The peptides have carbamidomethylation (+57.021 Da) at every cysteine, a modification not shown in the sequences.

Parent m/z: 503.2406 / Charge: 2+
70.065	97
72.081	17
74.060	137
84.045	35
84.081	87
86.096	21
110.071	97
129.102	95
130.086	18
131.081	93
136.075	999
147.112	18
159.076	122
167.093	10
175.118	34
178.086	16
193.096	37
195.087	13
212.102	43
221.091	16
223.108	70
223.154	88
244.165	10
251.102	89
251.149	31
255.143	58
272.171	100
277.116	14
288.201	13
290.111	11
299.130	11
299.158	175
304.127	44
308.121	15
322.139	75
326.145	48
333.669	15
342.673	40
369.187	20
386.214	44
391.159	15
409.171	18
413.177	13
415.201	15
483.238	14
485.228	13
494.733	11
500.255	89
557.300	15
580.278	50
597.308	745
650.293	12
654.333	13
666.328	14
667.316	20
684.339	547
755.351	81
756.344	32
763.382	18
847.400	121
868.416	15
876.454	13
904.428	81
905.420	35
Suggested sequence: TGYSPNNPR - 0.99
PTMs: none
Calculated mass: 1004.4676 Da
Error: -0.9 ppm
Intensity explained: 83%
Bond coverage: 8 of 8
From protein: NAD(P)H oxidase (H2O2-forming) (MEDL_7909, A0A8S3QDP3)
Organism: Mytilus edulis
Observed mass: 1004.467 Da
Annotated peaks:
70.065	97 immonium P
72.081	17 unassigned
74.060	137 a1
84.045	35 unassigned
84.081	87 unassigned
86.096	21 unassigned
110.071	97 unassigned
129.102	95 unassigned
130.086	18 unassigned
131.081	93 a2
136.075	999 immonium Y
147.112	18 unassigned
159.076	122 b2
167.093	10 unassigned
175.118	34 y1
178.086	16 unassigned
193.096	37 int(GY-CO)
195.087	13 unassigned
212.102	43 int(PN)
221.091	16 int(GY)
223.108	70 int(YS-CO)
223.154	88 unassigned
244.165	10 unassigned
251.102	89 int(YS)
251.149	31 unassigned
255.143	58 y2-NH3
272.171	100 y2
277.116	14 unassigned
288.201	13 unassigned
290.111	11 int(GYS-H2O)
299.130	11 unassigned
299.158	175 y5^2
304.127	44 b3-H2O
308.121	15 int(GYS)
322.139	75 b3
326.145	48 int(PNN)
333.669	15 y6-H2O^2
342.673	40 y6^2
369.187	20 y3-NH3
386.214	44 y3
391.159	15 b4-H2O
409.171	18 b4
413.177	13 int(SPNN)
415.201	15 y7-H2O^2
483.238	14 unassigned
485.228	13 unassigned
494.733	11 unassigned
500.255	89 y4
557.300	15 unassigned
580.278	50 y5-NH3
597.308	745 y5
650.293	12 unassigned
654.333	13 unassigned
666.328	14 y6-H2O
667.316	20 y6-NH3
684.339	547 y6
755.351	81 unassigned
756.344	32 unassigned
763.382	18 unassigned
847.400	121 y7
868.416	15 unassigned
876.454	13 unassigned
904.428	81 y8
905.420	35 unassigned

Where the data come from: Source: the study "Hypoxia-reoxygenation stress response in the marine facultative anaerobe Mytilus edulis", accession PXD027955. Organism: Mytilus edulis. The sample: material: digestive gland mitochondria; extract: phosphoprotein enrichment; treatment: normoxic control. Peptides were generated by digestion with trypsin. The measurements were made on Q Exactive.